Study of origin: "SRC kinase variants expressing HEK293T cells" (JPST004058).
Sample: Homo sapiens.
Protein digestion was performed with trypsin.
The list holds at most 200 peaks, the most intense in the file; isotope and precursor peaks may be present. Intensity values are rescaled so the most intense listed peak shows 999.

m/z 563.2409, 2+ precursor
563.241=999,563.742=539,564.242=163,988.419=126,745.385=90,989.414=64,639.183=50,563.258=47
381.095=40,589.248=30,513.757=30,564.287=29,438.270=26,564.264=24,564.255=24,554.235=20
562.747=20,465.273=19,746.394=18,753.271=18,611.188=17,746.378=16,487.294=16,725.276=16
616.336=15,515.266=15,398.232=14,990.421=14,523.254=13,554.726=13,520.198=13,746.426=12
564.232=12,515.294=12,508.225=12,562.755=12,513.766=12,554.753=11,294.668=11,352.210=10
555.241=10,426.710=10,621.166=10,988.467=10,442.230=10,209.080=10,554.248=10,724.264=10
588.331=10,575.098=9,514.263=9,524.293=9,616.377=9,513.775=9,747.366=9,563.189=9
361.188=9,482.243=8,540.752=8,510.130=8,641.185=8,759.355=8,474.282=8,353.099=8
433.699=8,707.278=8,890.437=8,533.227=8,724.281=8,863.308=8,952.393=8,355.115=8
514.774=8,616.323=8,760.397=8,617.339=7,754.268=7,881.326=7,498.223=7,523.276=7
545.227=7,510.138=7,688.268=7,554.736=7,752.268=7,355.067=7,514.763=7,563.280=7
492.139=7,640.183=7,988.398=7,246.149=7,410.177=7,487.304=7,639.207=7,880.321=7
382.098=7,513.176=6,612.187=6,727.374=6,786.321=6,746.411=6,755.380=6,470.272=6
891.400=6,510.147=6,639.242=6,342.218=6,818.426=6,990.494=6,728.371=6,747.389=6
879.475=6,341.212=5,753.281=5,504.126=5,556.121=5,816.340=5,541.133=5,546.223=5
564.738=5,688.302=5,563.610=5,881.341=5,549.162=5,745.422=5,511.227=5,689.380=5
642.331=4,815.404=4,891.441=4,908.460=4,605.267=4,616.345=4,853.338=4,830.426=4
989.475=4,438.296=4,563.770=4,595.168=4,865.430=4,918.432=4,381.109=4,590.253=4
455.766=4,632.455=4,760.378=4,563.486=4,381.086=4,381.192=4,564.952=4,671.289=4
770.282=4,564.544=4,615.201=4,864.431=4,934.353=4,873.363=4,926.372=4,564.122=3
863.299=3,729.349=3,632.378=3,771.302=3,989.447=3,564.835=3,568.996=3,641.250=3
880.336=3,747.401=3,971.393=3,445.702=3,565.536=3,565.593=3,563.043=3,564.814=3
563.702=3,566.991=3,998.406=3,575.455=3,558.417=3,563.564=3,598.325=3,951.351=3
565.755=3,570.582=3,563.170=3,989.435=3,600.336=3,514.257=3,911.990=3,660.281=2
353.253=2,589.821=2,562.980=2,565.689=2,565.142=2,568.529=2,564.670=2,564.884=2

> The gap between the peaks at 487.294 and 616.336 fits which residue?
The difference is 129.042, which corresponds to glutamate (E), residue mass 129.043.

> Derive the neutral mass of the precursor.
With 1.00728 as the proton mass, (m/z − 1.00728) × 2 = 1124.467 Da.

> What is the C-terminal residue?
R = arginine.

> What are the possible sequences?
HY[Phospho]EELQAR, probability 0.99

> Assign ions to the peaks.
y4: 487.294
y5: 616.336
y6: 745.385
y7: 988.419
b2: 381.095
b3: 510.138
b4: 639.183
b5: 752.268
b6: 880.321
b7: 951.351
y4-NH3: 470.272
y5-H2O: 598.325
y6-H2O: 727.374
y7-NH3: 971.393
b4-H2O: 621.166
b6-NH3: 863.308
a2: 353.099
a4: 611.188
p-H2O++: 554.235
p-NH3++: 554.726
p++: 563.241
internal-ELQA: 442.230
b2 13C: 382.098
p-H2O++ 13C: 554.736
a4 13C: 612.187
y5 13C: 617.339
b4 13C: 640.183
y6 13C: 746.394
y7 13C: 989.414